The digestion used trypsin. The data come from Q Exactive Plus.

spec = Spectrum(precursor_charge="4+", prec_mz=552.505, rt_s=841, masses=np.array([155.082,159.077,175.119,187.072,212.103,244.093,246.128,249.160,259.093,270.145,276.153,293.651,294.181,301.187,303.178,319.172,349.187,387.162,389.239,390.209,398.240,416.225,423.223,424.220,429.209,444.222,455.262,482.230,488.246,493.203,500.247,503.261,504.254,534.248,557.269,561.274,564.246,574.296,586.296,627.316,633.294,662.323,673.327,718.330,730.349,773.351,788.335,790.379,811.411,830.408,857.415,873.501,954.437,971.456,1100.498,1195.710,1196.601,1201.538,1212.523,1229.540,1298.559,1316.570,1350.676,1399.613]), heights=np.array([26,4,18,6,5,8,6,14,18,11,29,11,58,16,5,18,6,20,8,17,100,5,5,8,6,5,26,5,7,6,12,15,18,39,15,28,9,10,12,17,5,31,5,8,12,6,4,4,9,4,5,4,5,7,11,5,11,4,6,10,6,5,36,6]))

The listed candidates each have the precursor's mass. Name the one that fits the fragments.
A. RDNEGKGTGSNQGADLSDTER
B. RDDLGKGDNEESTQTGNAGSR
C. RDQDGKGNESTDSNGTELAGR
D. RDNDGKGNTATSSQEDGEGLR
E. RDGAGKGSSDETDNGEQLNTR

B

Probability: 0.99
Peak identities:
* 175.12 = y1+
* 319.17 = y3+
* 390.21 = y4+
* 504.25 = y5+
* 561.27 = y6+
* 662.32 = y7+
* 790.38 = y8+
* 387.16 = b3+
* 500.25 = b4+
* 557.27 = b5+
* 857.42 = b8+
* 429.21 = b8++
* 971.46 = b9+
* 1100.50 = b10+
* 1229.54 = b11+
* 1316.57 = b12+
* 954.44 = b9-NH3+
* 1212.52 = b11-NH3+
* 1298.56 = b12-H2O+
* 1399.61 = b13-H2O+
* 1201.54 = a11+